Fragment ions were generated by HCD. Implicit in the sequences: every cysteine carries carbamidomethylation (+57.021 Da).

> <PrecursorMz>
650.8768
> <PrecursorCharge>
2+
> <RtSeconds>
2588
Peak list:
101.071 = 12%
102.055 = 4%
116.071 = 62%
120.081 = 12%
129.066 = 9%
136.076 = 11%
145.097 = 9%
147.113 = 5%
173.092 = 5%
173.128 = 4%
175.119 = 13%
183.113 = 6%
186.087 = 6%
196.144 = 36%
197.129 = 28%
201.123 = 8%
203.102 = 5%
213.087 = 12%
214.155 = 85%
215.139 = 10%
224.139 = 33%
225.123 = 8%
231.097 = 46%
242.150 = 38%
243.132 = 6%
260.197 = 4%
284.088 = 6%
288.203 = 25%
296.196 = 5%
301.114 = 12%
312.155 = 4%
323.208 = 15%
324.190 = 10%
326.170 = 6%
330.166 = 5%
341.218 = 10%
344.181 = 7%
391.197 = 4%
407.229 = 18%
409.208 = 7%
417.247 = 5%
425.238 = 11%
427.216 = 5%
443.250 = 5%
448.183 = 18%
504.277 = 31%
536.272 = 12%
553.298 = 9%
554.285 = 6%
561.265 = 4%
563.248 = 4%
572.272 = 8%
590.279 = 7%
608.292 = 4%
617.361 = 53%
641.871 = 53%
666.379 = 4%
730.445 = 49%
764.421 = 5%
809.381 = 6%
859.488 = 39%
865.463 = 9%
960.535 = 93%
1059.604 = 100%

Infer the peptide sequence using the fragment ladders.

Since the precursor at m/z 650.8768 has charge 2+, its neutral mass is 1299.739 Da.

With water plus a proton (19.018) as the starting point, the y ladder from the C-terminus reads:
y1 175.119: +156.101 = R
y2 288.203: +113.084 = L/I
y3 417.247: +129.044 = E
y4 504.277: +87.030 = S
y5 617.361: +113.084 = L/I
y6 730.445: +113.084 = L/I
y7 859.488: +129.043 = E
y8 960.535: +101.047 = T
y9 1059.604: +99.069 = V
MH+ minus the last y ion: 241.14 = a mass that would fit L/I + Q

b series (read from the N-terminus; start 1.007, a proton):
b2 242.150: +241.143 = a mass that would fit L/I + Q
b3 341.218: +99.068 = V

So far the sequence reads <gap 241.143>VTELLSELR, with masses in place of the unread parts. L = Leu or Ile.

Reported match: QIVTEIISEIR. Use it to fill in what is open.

241.143 = QI (calculated 241.143)
Peptide mass: 1299.740 Da (calculated).

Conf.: almost certain
Labelled peaks: 175.119: y1; 288.203: y2; 417.247: y3; 504.277: y4; 617.361: y5; 730.445: y6; 859.488: y7; 960.535: y8; 1059.604: y9; 242.150: b2; 341.218: b3; 224.139: b2-H2O; 225.123: b2-NH3; 323.208: b3-H2O; 324.190: b3-NH3; 425.238: b4-NH3; 553.298: b5-H2O; 554.285: b5-NH3; 666.379: b6-H2O; 101.071: a1; 214.155: a2; 641.871: prec-H2O++; 173.128: int(VT-CO); 183.113: int(VT-H2O); 201.123: int(VT); 203.102: int(TE-CO); 213.087: int(TE-H2O); 215.139: int(EI-CO); 231.097: int(TE); 243.132: int(EI); 312.155: int(VTE-H2O); 326.170: int(TEI-H2O); 330.166: int(VTE); 344.181: int(TEI); 443.250: int(IVTE); 102.055: imm E